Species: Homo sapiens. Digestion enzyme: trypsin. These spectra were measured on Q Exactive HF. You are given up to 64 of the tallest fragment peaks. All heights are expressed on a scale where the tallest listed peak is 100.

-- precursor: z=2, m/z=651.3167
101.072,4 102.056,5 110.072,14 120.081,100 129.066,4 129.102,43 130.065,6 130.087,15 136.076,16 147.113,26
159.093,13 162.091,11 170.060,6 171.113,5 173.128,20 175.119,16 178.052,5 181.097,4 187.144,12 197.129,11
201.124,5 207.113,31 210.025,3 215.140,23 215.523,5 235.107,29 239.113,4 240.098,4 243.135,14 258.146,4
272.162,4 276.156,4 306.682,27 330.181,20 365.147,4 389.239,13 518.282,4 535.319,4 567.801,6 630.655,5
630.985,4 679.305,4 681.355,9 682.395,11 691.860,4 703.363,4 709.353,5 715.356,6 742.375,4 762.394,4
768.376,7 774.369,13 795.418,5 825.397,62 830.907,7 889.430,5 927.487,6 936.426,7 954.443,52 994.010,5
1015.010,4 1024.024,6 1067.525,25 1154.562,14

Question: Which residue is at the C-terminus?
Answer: Residue: lysine (K).

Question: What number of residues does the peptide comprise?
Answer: It has 11 residues.

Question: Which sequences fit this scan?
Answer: FSIEGSYQ[Deamidated]LEK 99%

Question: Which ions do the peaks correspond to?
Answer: E immonium 102.056, F immonium 120.081, y1-H2O+ 129.102, y1-NH3+ 130.087, Y immonium 136.076, y1+ 147.113, int. SI-CO 173.128, int. SI 201.124, a2+ 207.113, int. IE-CO 215.140, b2+ 235.107, int. IE 243.135, y2-H2O+ 258.146, y2+ 276.156, b3-H2O+ 330.181, y3+ 389.239, y4+ 518.282, y6+ 768.376, y7+ 825.397, y8-H2O+ 936.426, y8+ 954.443, y9+ 1067.525, y10+ 1154.562

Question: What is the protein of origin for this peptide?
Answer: Plasma serine protease inhibitor (SERPINA5, P05154), residues 306 to 316.

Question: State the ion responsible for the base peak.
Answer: The peak at m/z 120.081 is F immonium: the immonium ion of phenylalanine.

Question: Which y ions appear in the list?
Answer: y1, y2, y3, y4, y6, y7, y8, y9 and y10.